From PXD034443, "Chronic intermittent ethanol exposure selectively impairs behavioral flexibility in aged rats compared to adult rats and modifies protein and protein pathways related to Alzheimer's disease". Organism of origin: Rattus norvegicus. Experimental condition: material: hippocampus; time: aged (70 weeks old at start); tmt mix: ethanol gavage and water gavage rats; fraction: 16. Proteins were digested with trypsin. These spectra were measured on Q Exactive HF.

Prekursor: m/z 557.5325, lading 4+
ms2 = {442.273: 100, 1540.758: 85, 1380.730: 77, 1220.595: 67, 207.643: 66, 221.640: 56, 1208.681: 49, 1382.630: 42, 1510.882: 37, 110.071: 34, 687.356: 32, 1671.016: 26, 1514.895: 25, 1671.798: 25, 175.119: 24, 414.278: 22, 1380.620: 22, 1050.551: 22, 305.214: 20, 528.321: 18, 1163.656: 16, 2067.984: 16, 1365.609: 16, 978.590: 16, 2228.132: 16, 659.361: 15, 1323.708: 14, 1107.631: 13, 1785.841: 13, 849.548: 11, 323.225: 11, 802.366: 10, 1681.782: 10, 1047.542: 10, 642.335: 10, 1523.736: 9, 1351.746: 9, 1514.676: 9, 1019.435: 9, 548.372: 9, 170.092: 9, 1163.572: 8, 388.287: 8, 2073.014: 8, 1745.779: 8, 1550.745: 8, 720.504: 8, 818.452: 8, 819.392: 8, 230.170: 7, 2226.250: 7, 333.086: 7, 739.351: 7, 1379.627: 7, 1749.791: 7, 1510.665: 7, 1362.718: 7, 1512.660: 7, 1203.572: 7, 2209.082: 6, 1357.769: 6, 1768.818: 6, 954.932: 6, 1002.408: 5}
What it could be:
* [TMTpro]-HNMC[Carbamidomethyl]GDTEEEK[TMTpro]IR - 99%
Calculated monoisotopic mass: 2226.1018 Da
Error: -0.4 ppm
Matched intensity: 53%
Species: Rattus norvegicus
Residues whose order the peaks leave open: K11-I12
Matched peaks: 110.071: imm(H), 175.119: y1, 221.640: b1++, 305.214: cleaved tag, 333.086: C[Carbamidomethyl]GD internal, 414.278: a1, 442.273: b1, 528.321: a2, 659.361: a3, 687.356: b3, 720.504: y3, 849.548: y4, 978.590: y5, 1002.408: b6-NH3, 1019.435: b6, 1107.631: y6, 1208.681: y7, 1323.708: y8, 1362.718: y9-H2O, 1380.730: y9, 1523.736: y10-NH3, 1540.758: y10, 1671.798: y11, 1768.818: y12-NH3, 1785.841: y12